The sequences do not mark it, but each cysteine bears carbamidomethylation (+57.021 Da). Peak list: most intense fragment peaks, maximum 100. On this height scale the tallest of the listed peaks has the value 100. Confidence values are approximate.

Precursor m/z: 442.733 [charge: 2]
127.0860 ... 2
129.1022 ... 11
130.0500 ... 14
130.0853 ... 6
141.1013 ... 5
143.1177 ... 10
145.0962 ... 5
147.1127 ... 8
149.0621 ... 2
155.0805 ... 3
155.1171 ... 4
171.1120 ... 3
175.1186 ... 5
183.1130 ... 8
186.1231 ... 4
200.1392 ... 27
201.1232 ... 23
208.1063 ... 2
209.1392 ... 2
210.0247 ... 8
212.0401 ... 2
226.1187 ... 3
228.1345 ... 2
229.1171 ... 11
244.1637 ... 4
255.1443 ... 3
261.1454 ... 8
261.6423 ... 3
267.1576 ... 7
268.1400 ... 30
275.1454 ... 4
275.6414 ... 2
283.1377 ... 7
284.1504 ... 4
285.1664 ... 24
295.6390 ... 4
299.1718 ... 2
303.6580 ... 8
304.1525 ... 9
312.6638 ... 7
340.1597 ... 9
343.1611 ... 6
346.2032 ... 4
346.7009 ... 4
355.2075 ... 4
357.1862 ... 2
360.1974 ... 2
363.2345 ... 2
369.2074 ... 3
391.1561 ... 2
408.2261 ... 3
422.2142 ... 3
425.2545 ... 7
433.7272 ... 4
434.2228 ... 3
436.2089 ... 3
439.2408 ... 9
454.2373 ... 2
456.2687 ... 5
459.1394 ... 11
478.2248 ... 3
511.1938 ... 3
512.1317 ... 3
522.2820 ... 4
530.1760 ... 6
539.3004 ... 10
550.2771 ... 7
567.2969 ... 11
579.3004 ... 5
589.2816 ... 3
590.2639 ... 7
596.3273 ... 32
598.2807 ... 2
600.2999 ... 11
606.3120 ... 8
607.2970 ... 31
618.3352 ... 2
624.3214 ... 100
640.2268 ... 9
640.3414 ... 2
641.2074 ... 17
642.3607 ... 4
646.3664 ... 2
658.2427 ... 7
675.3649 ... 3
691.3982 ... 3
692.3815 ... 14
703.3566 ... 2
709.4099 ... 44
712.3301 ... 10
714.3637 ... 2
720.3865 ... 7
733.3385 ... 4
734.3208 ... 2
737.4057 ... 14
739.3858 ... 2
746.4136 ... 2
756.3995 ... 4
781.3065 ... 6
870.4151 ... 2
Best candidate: QRPGQGLE
Conf.: 0.98
Mods: none
Elemental formula: C36H61N13O13
Bond coverage: 6 of 7
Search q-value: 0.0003
Observed mass: 883.451 Da
Cleavage: one end was not made by the enzyme
Residues whose order the peaks leave open: P3-G4
Peak assignments:
624.3214  b6
709.4099  a7
596.3273  a6
607.2970  b6-NH3
268.1400  b2-NH3
285.1664  b2
737.4057  b7
130.0500  y1-H2O
600.2999  y6
567.2969  b5
539.3004  a5
143.1177  internal-GL-CO
340.1597  internal-PGQG
439.2408  b4
304.1525  b6-NH3 2+
303.6580  b6-H2O 2+
261.1454  y2
606.3120  b6-H2O
312.6638  b6 2+
550.2771  b5-NH3
267.1576  b2-H2O
283.1377  internal-PGQ
720.3865  b7-NH3
284.1504  b5 2+
433.7272  precursor-H2O 2+
275.1454  b5-H2O 2+
756.3995  y7
434.2228  precursor-NH3 2+
369.2074  b7 2+
171.1120  internal-GL
422.2142  b4-NH3
155.0805  internal-PG
275.6414  b5-NH3 2+
299.1718  internal-QGL
127.0860  internal-PG-CO
360.1974  b7-H2O 2+

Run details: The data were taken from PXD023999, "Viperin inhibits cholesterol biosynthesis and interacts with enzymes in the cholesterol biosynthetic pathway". Source species: Homo sapiens. Experimental condition: strain: HEK293T; material: cells; genotype: 3x-FLAG empty vector; treatment: anti-FLAG pull-down; extract: anti-FLAG immunoprecipitation. Protein cleavage by trypsin. Instrument: Orbitrap Fusion, HCD.